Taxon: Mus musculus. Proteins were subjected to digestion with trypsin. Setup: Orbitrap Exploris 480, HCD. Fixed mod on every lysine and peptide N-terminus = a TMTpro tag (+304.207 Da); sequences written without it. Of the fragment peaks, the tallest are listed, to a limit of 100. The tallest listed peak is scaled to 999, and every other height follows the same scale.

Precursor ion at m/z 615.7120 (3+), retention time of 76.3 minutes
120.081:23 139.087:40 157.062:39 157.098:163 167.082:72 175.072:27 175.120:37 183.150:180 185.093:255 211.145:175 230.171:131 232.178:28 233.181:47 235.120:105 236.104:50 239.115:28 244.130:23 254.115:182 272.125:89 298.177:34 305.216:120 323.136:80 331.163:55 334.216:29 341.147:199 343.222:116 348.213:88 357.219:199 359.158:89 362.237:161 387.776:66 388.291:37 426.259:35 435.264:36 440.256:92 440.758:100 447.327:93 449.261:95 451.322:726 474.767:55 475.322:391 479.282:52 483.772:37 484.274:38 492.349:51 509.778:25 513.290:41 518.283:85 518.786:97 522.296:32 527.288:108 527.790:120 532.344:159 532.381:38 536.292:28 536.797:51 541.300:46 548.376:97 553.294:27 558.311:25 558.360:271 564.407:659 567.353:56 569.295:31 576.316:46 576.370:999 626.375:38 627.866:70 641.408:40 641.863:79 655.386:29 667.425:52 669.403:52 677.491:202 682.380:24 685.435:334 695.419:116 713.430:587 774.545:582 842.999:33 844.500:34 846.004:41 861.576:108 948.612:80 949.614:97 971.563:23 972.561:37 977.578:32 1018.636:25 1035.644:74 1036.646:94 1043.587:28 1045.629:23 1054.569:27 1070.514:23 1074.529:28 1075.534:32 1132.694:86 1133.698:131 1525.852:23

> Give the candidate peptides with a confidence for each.
GLTHPSSSPLLK (confidence 0.99)

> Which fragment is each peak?
157.06 [int(SS-H2O)], 157.10 [int(PS-CO)], 167.08 [int(PS-H2O)], 175.07 [int(SS)], 183.15 [int(PL-CO)], 185.09 [int(PS)], 211.15 [int(PL)], 235.12 [int(HP)], 239.12 [int(TH)], 254.12 [int(PSS-H2O)], 272.13 [int(PSS)], 298.18 [int(SPL)], 305.22 [tag ion], 348.21 [b4-H2O++], 357.22 [b4++], 359.16 [int(PSSS)], 362.24 [b1], 387.78 [y4++], 440.26 [b6-H2O++], 440.76 [b6-H2O++ iso1], 447.33 [a2], 449.26 [b6++], 451.32 [y1], 475.32 [b2], 483.77 [b7-H2O++], 484.27 [b7-H2O++ iso1], 527.29 [b8-H2O++], 527.79 [b8-H2O++ iso1], 536.29 [b8++], 548.38 [a3], 558.36 [b3-H2O], 564.41 [y2], 569.30 [int(PSSSPL)], 576.37 [b3], 626.38 [y9-H2O++], 677.49 [y3], 685.44 [a4], 695.42 [b4-H2O], 713.43 [b4], 774.55 [y4], 861.58 [y5], 948.61 [y6], 1035.64 [y7], 1036.65 [y7 iso1], 1132.69 [y8]

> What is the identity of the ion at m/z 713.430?
The ion b4 accounts for m/z 713.430: the first 4 residues (GLTH), charge 1+.

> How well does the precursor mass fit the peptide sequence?
theoretical_mz=615.7078; error=+6.8 ppm.

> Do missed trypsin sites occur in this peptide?
No, none.